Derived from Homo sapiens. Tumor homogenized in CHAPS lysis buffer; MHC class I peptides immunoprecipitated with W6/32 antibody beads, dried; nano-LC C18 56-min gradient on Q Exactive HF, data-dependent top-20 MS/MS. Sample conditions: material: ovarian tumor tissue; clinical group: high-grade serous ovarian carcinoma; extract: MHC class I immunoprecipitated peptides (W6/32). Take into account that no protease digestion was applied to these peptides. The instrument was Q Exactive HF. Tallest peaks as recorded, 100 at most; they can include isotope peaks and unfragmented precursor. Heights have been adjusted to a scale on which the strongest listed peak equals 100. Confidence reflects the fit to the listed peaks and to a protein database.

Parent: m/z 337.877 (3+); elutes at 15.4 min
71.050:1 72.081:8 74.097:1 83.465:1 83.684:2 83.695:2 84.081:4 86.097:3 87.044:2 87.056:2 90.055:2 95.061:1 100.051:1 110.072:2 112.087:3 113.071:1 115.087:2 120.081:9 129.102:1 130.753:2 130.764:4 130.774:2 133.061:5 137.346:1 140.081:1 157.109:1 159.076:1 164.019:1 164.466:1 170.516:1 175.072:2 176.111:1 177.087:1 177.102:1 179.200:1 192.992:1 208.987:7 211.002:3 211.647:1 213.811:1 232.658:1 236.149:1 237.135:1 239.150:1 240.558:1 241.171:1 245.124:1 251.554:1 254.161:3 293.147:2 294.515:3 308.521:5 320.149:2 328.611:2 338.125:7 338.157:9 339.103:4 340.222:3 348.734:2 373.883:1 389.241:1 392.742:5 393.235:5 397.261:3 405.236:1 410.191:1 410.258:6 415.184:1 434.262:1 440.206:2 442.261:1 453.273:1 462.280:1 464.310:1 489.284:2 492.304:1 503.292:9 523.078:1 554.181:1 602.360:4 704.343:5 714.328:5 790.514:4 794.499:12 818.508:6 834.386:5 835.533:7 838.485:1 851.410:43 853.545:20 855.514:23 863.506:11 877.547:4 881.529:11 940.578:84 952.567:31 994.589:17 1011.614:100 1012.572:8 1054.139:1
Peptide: RPRVAVRSA
ID confidence: confident
Modified residues: none
Protein: Keratin, type II cytoskeletal 7 (KRT7, P08729)
Species: Homo sapiens
Order not shown by the fragments: A5-V6
Assignments: V immonium 72.081 | y(1) 90.055 | R-NH3 immonium 112.087 | y(2)-H2O 159.076 | y(2) 177.087 | b(2)-H2O 236.149 | b(2)-NH3 237.135 | b(2) 254.161 | b(6) 2+ 340.222 | b(3)-NH3 393.235 | b(3) 410.258 | b(8)-NH3 2+ 453.273 | b(4)-NH3 492.304 | y(5) 503.292 | y(6) 602.360 | b(7)-NH3 818.508 | b(7) 835.533 | y(8)-NH3 838.485 | y(8) 855.514 | precursor 1011.614